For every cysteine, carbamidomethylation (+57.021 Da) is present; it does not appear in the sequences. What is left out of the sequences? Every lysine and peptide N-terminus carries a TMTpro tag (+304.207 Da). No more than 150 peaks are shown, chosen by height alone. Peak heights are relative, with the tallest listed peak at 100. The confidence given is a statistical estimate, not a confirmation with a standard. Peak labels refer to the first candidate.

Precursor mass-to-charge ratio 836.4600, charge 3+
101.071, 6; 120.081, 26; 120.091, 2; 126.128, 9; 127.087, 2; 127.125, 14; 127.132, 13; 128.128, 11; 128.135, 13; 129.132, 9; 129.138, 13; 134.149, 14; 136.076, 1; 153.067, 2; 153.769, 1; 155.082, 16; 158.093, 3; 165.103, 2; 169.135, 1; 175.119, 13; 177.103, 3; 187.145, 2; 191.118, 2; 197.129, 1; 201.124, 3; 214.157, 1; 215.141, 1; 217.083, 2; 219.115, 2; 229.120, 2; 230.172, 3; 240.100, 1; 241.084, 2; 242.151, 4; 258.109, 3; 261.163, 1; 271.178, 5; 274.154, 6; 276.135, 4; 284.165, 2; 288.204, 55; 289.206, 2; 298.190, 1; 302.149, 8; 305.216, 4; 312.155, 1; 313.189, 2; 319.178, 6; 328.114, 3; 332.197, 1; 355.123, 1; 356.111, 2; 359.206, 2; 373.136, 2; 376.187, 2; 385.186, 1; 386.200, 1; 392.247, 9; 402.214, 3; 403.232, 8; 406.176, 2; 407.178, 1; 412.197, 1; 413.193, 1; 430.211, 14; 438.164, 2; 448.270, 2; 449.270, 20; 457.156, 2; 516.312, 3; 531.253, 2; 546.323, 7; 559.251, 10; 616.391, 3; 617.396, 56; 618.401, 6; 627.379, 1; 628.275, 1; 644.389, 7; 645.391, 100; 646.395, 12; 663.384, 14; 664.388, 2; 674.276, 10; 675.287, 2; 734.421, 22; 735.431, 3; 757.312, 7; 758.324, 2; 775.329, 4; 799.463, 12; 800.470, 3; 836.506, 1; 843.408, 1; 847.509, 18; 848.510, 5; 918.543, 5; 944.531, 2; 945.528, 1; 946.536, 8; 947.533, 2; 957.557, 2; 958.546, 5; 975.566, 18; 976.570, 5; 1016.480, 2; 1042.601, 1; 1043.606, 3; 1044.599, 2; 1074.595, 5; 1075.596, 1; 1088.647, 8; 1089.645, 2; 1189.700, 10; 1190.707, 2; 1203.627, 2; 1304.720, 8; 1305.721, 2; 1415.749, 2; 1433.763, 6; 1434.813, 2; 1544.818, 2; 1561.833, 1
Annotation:
- 175.119: y1 +R
- 288.204: y2 +L
- 403.232: y3 +D
- 516.312: y4 +I
- 663.384: y5 +F
- 332.197: y5^2
- 734.421: y6 +A
- 847.509: y7 +L
- 975.566: y8 +Q
- 1088.647: y9 +L
- 1189.700: y10 +T
- 1304.720: y11 +D
- 1433.763: y12 +E
- 1561.833: y13 +Q
- 392.247: b1 +S
- 449.270: b2 +G
- 546.323: b3 +P
- 645.391: b4 +V
- 799.463: b6 +PG
- 946.536: b7 +F
- 1074.595: b8 +Q
- 1203.627: b9 +E
- 158.093: y1-NH3
- 271.178: y2-NH3
- 386.200: y3-NH3
- 359.206: y6-NH3^2
- 957.557: y8-H2O
- 958.546: y8-NH3
- 1415.749: y12-H2O
- 1544.818: y13-NH3
- 627.379: b4-H2O
- 617.396: a4
- 918.543: a7
- 127.087: GP-CO internal
- 155.082: GP internal
- 169.135: PV-CO internal
- 187.145: TL-CO internal
- 191.118: AF-CO internal
- 197.129: PV internal
- 201.124: ID-CO internal
- 214.157: LQ-CO internal
- 215.141: TL internal
- 217.083: DT internal
- 219.115: AF internal
- 229.120: ID internal
- 240.100: QE-H2O internal
- 242.151: LQ internal
- 258.109: QE internal
- 261.163: FI internal
- 276.135: FQ internal
- 302.149: PGF internal
- 313.189: QLA internal
- 355.123: QED-H2O internal
- 373.136: QED internal
- 376.187: FID internal
- 430.211: PGFQ internal
- 559.251: PGFQE internal
- 674.276: PGFQED internal
- 101.071: Q immonium
- 120.081: F immonium
- 305.216: intact tag
- 126.128: reporter
- 127.125: reporter
- 127.132: reporter
- 128.128: reporter
- 128.135: reporter
- 129.132: reporter
- 129.138: reporter
- 134.149: reporter
- 289.206: y2 isotope
- 618.401: a4 isotope
- 646.395: b4 isotope
- 664.388: y5 isotope
- 735.431: y6 isotope
- 800.470: b6 isotope
- 848.510: y7 isotope
- 947.533: b7 isotope
- 976.570: y8 isotope
- 1075.596: b8 isotope
- 1089.645: y9 isotope
- 1190.707: y10 isotope
- 1305.721: y11 isotope
First choice: SGPVPGFQEDTLQLAFIDLR (confident)
Modifications: only the fixed ones
Elemental formula: C108[13C]7H180N26[15N]2O34
Theoretical neutral mass: 2506.3392 Da
Backbone bonds with an ion: 18 of 19
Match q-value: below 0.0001
From protein: Exocyst complex component 6B (Exoc6b, A6H5Z3)
Position in protein: 711-730
Measured neutral mass: 2506.358 Da
Residues whose order the peaks leave open: P5-G6

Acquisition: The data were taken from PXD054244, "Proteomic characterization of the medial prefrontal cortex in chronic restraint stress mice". The sample material stems from Mus musculus. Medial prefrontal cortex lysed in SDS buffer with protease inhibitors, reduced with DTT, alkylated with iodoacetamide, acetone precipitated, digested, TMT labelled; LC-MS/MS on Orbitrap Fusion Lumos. Sample conditions: material: medial prefrontal cortex. Digestion: trypsin. Mass spectrometer: Orbitrap Fusion Lumos.